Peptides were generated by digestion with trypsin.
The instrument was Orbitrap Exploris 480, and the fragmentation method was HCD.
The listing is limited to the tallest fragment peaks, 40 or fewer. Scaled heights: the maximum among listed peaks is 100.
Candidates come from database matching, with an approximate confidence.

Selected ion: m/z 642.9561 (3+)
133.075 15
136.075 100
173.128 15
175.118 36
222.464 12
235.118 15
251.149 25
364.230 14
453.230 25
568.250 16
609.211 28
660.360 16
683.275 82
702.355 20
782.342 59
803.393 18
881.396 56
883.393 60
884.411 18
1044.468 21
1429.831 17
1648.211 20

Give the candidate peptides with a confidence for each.
IHLESADDYTVDDFMR (secure, 99%)

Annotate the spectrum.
{"immonium Y": 136.075, "y1": 175.118, "b2": 251.149, "b3": 364.230, "y3": 453.230, "y4": 568.250, "y5": 683.275, "y6": 782.342, "b8": 881.396, "y7": 883.393, "b9": 1044.468}

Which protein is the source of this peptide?
F-box domain-containing protein (fbxc-50, O16541), residues 206 to 221.

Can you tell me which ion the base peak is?
The peak at m/z 136.075 is immonium Y: the immonium ion of tyrosine.

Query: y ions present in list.
y1, y3, y4, y5, y6 and y7.